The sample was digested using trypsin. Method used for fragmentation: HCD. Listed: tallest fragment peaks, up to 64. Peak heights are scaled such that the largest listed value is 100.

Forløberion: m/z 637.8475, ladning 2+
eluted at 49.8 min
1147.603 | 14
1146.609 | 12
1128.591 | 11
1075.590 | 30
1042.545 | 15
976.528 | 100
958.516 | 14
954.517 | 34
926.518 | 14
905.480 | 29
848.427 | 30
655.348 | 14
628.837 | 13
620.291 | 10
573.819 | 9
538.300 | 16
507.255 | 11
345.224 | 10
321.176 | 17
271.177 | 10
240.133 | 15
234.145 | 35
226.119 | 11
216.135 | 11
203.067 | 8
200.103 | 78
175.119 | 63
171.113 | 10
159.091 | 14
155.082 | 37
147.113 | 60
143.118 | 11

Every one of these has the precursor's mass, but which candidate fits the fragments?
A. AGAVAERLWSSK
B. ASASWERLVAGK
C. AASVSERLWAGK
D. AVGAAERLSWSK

Candidate A. Tally of matched b and y ions: 13 for A, 2 for B, 2 for C and 8 for D.

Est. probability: 99%
Fragment assignments: 976.53: y8, 200.10: b3, 147.11: y1, 234.15: y2, 954.52: b9, 1075.59: y9, 905.48: y7, 321.18: y3, 538.30: y9++, 655.35: b7, 159.09: immonium W, 958.52: y8-H2O, 926.52: a9, 628.84: precursor-H2O++, 507.26: y4, 143.12: int AV-CO, 1128.59: b11, 216.14: y2-H2O, 171.11: int AV, 573.82: y10++